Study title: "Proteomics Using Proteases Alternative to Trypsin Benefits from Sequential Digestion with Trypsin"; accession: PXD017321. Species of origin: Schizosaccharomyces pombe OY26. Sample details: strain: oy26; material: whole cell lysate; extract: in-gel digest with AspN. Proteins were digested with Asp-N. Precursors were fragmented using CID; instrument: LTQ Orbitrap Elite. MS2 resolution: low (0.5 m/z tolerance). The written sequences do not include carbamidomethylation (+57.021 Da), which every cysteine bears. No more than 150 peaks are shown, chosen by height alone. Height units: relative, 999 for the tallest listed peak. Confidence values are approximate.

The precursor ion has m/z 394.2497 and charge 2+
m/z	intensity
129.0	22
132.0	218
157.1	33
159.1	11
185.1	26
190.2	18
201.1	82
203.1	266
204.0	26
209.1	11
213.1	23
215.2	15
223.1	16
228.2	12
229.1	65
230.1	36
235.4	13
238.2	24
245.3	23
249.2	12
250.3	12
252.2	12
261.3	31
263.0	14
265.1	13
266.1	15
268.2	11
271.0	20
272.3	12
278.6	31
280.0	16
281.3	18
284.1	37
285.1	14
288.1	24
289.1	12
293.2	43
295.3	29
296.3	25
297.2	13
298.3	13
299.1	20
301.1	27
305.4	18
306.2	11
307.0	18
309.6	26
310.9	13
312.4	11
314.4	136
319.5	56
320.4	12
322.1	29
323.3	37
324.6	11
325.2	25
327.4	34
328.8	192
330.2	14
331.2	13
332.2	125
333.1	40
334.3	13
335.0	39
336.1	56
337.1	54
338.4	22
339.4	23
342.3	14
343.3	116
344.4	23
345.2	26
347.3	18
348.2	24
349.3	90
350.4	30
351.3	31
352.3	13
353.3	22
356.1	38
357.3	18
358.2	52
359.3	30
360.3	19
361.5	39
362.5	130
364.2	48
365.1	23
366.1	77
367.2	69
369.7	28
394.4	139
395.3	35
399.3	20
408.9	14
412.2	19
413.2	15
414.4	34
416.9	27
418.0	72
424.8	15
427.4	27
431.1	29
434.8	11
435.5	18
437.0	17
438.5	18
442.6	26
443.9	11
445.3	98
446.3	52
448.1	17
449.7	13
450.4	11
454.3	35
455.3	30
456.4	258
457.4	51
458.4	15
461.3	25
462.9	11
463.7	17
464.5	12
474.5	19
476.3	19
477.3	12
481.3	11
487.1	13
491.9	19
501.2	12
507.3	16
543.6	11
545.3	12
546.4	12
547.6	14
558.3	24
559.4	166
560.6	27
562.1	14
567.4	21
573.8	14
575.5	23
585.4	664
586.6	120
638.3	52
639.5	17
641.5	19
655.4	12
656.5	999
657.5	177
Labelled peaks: 132.0 = y1 +I, 203.1 = y2 +A, 332.2 = y3 +E, 445.3 = y4 +L, 558.3 = y5 +L, 343.3 = b3 +KTL, 456.4 = b4 +L, 585.4 = b5 +E, 656.5 = b6 +A, 328.8 = b6++, 213.1 = b2-NH3, 325.2 = b3-H2O, 567.4 = b5-H2O, 457.4 = b4 isotope, 586.6 = b5 isotope, 657.5 = b6 isotope
Sequences that fit:
#1 KTLLEAI: confident, 99%
Formula: C36H66N8O11; Intensity explained: 47%; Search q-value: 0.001; Precursor neutral mass: 786.485 Da